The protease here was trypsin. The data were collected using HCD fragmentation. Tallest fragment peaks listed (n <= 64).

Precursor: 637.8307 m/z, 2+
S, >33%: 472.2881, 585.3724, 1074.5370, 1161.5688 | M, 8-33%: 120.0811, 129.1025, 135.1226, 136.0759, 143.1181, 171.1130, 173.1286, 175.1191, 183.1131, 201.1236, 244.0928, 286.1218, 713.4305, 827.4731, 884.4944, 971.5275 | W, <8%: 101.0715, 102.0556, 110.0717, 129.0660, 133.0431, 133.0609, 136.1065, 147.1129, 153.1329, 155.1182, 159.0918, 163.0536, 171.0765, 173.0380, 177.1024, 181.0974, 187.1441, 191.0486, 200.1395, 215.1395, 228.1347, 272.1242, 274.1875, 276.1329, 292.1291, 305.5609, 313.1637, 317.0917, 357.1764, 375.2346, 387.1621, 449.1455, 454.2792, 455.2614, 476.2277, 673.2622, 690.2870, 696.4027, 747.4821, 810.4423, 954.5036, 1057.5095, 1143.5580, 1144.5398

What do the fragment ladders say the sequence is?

The precursor appears at m/z 637.8307 with charge 2+; its neutral mass is 1273.647 Da.

Take water plus a proton (19.018) as the start and read the y series from the C-terminus:
y1 175.1191: +156.1013 = R
y2 274.1875: +99.0684 = V
y3 375.2346: +101.0471 = T
y4 472.2881: +97.0535 = P
y5 585.3724: +113.0843 = L/I
y6 713.4305: +128.0581 = Q
y7 827.4731: +114.0426 = N
y8 884.4944: +57.0213 = G
y9 971.5275: +87.0331 = S
y10 1074.5370: +103.0095 = C
y11 1161.5688: +87.0318 = S
Remaining mass between the last y ion and MH+: 113.09 = L/I

b series, read from the N-terminus, beginning at a proton (1.007):
b2 201.1236: +200.1163 = maybe L/I + S, or T + V; order not shown
b ion 690.2870: +489.1634 = a stretch that the mass alone does not identify

Assigned peptide ISCSGNQLPTVR, theoretical mass 1273.645 Da. Note that the steps do not separate L from I.

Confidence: secure, 99%
Interpreted peaks:
101.0715 → Q immonium
163.0536 → internal-SC-CO
173.0380 → internal-SC-H2O
173.1286 → a2
175.1191 → y1
183.1131 → b2-H2O
191.0486 → internal-SC
201.1236 → b2
274.1875 → y2
286.1218 → b3-H2O
375.2346 → y3
387.1621 → internal-SGNQ
454.2792 → y4-H2O
455.2614 → y4-NH3
472.2881 → y4
585.3724 → y5
673.2622 → b7-NH3
690.2870 → b7
696.4027 → y6-NH3
713.4305 → y6
810.4423 → y7-NH3
827.4731 → y7
884.4944 → y8
954.5036 → y9-NH3
971.5275 → y9
1057.5095 → y10-NH3
1074.5370 → y10
1143.5580 → y11-H2O
1144.5398 → y11-NH3
1161.5688 → y11